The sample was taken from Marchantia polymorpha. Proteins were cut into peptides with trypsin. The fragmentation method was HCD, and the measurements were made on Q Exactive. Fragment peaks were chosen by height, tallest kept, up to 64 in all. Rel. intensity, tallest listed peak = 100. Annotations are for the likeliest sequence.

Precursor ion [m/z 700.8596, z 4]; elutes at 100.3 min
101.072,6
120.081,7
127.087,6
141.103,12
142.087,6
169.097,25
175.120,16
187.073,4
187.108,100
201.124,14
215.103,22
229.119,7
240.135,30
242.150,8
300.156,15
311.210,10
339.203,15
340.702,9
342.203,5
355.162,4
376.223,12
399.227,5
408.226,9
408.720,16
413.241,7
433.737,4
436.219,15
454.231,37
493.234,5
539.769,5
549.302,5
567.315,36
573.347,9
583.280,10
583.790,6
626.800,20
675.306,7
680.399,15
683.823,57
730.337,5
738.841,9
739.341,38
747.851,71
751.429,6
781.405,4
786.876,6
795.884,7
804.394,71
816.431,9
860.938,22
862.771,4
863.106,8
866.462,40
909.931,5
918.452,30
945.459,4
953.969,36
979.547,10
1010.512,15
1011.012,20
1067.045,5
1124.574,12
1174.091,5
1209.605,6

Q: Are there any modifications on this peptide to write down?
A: The answer is no.

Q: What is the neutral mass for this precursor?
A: 2799.409 Da, calculated as (m/z − 1.00728) × 4.

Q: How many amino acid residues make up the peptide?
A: It contains 25 residues.

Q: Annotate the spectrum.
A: immonium Q 101.07, immonium F 120.08, internal-PA-CO 141.10, internal-PA 169.10, y1 175.12, internal-AD 187.07, a2 187.11, internal-DI-CO 201.12, b2 215.10, internal-DI 229.12, internal-PAA 240.14, internal-LQ 242.15, internal-LAD 300.16, internal-VPAA 339.20, internal-DIL 342.20, internal-AVDI 399.23, y6²⁺ 408.72, internal-DILA 413.24, b5-H2O 436.22, b5 454.23, y8²⁺ 539.77, internal-PAAVDI 567.32, y4 573.35, y9²⁺ 583.28, y10²⁺ 626.80, y11-NH3²⁺ 675.31, y11²⁺ 683.82, y12-H2O²⁺ 738.84, y12-NH3²⁺ 739.34, y12²⁺ 747.85, b8 781.41, y13-NH3²⁺ 795.88, y13²⁺ 804.39, y6 816.43, y14²⁺ 860.94, y23³⁺ 862.77, y23³⁺ 13C 863.11, y15-NH3²⁺ 909.93, y15²⁺ 918.45, y16-NH3²⁺ 945.46, y16²⁺ 953.97, y17²⁺ 1010.51, y17²⁺ 13C 1011.01, y18²⁺ 1067.05, y19²⁺ 1124.57, y20²⁺ 1174.09, y21²⁺ 1209.61

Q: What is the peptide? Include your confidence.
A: DVPAAVDILADILQNSSFDQDRIER (prob. 99%)

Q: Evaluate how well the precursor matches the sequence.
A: The expected m/z is 700.8583, making the error +1.9 ppm.

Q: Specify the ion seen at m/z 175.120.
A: m/z 175.120: y1, the last residue (R), charge 1+.

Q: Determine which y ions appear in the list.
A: y1, y4, y6, y8, y9, y10, y11, y12, y13, y14, y15, y16, y17, y18, y19, y20, y21 and y23.